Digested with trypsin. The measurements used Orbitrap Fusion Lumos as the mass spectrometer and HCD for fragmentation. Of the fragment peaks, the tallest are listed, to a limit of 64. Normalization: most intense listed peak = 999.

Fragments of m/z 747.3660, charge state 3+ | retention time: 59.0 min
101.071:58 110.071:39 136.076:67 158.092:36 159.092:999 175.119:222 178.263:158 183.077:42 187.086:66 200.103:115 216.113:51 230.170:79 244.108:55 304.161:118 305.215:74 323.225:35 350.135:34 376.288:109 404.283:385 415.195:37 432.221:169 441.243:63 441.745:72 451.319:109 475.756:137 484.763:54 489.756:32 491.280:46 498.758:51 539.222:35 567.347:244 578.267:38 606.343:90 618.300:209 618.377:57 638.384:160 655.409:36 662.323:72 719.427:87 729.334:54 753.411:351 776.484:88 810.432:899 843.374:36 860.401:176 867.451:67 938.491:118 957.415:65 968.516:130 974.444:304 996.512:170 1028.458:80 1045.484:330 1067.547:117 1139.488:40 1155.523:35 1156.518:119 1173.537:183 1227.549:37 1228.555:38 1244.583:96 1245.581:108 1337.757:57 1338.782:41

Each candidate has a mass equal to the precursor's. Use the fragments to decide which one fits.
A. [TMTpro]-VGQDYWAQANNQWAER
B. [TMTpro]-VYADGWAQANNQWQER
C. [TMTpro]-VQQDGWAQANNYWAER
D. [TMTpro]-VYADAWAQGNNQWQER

The peptide is [TMTpro]-VYADGWAQANNQWQER (B). Count the b and y ions that match: 4 for A, 16 for B, 3 for C and 10 for D.

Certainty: confident
Ions assigned:
y1	175.119
y2	304.161
y3	432.221
y4	618.300
y6	860.401
y7	974.444
y8	1045.484
y9	1173.537
y10	1244.583
b1	404.283
b2	567.347
b3	638.384
b4	753.411
b5	810.432
b6	996.512
b7	1067.547
y1-NH3	158.092
y3-NH3	415.195
y5-NH3	729.334
y6-NH3	843.374
y7-NH3	957.415
y8-NH3	1028.458
y9-H2O	1155.523
y9-NH3	1156.518
y9-H2O^2	578.267
y10-NH3	1227.549
a1	376.288
a6	968.516
internal-AQ	200.103
internal-GW-CO	216.113
internal-GW	244.108
internal-YAD	350.135
Q immonium	101.071
Y immonium	136.076
W immonium	159.092
whole tag	305.215
y10-NH3 iso1	1228.555
y10 iso1	1245.581